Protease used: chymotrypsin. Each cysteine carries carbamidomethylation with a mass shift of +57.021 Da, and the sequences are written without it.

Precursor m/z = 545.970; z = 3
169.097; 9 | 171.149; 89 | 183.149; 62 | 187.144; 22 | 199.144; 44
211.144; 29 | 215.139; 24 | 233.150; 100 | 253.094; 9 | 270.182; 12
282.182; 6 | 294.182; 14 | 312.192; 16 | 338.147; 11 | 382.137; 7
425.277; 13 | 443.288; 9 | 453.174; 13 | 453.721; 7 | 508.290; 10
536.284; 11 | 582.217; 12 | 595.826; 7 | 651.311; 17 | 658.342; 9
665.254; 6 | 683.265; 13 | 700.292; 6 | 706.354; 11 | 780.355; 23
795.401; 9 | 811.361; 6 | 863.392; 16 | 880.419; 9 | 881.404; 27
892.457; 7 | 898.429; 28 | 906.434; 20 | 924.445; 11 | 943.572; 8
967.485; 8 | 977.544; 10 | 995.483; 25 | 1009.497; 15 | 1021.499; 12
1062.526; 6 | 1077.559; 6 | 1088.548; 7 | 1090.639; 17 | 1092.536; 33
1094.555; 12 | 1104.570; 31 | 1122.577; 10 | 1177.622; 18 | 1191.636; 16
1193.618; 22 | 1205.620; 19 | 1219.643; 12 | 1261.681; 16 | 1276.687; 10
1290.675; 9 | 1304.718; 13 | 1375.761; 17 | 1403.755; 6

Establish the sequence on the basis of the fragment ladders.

The precursor sits at m/z 545.970 with charge 3+, so the neutral mass is 1634.888 Da.

We read the b series from the N-terminus, starting from a proton (1.007):
b2 199.144: +198.137 = maybe V + V
b3 270.182: +71.038 = A
b5 536.284: +266.102 = perhaps E + H (order unknown)
b6 651.311: +115.027 = D
b7 780.355: +129.044 = E
b8 881.404: +101.049 = T
b9 1009.497: +128.093 = K
b10 1122.577: +113.080 = L/I
b11 1193.618: +71.041 = A
b12 1290.675: +97.057 = P
b13 1403.755: +113.080 = L/I
The gap from the last b ion to the whole peptide (MH+, less water) is 214.13, which corresponds to perhaps L/I + T (order unknown)

Together the steps give (198.137 Da)A(266.102 Da)DETKLAPL(214.13 Da), with each open stretch written as its mass. L = Leu or Ile.

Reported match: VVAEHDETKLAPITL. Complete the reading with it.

198.137: VV, 198.137 by calculation
266.102: EH, 266.102 by calculation
214.13: TL, 214.132 by calculation
The peptide's calculated mass is 1634.888 Da.

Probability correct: 99%
Fragment matches:
ion	m/z
int. AP	169.097
a2	171.149
int. PI-CO	183.149
b2	199.144
int. PI	211.144
y2-H2O	215.139
y2	233.150
int. HD	253.094
b3	270.182
int. LAP	282.182
int. PIT-H2O	294.182
int. PIT	312.192
int. AEH	338.147
int. EHD	382.137
y4-H2O	425.277
y4	443.288
int. AEHD	453.174
a5	508.290
b5	536.284
b6	651.311
b7	780.355
b8-H2O	863.392
b8	881.404
b9	1009.497
b10-H2O	1104.570
b10	1122.577
b11	1193.618
b12	1290.675
a13	1375.761
b13	1403.755